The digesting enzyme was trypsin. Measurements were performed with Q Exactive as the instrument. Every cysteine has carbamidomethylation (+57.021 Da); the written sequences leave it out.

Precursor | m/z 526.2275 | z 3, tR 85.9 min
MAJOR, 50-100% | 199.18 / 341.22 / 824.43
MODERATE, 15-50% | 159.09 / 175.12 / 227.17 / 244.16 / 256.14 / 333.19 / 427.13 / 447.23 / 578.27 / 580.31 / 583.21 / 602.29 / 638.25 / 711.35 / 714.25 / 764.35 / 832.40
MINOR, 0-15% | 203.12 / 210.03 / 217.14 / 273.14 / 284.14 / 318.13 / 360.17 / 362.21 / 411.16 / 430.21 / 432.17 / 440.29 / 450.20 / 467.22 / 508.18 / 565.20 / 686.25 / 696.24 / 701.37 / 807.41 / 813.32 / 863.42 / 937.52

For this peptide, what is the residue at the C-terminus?
Residue: lysine (K).

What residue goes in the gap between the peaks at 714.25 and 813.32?
Observed difference: 99.07. Matching residue: valine (V). Residue mass: 99.07.

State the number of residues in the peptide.
Its length is 13 residues.

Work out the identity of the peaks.
333.19 -> y2 +WK; 447.23 -> y3 +N; 578.27 -> y4 +M; 764.35 -> y5 +W; 863.42 -> y6 +V; 411.16 -> b4; 583.21 -> b6 +DG; 714.25 -> b7 +M; 813.32 -> b8 +V; 430.21 -> y3-17; 508.18 -> b5-18; 565.20 -> b6-18; 696.24 -> b7-18; 686.25 -> a7; 432.17 -> internal-WMN; 159.09 -> Imm-W

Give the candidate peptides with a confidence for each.
1. HGTDDGMVWMNWK, 0.99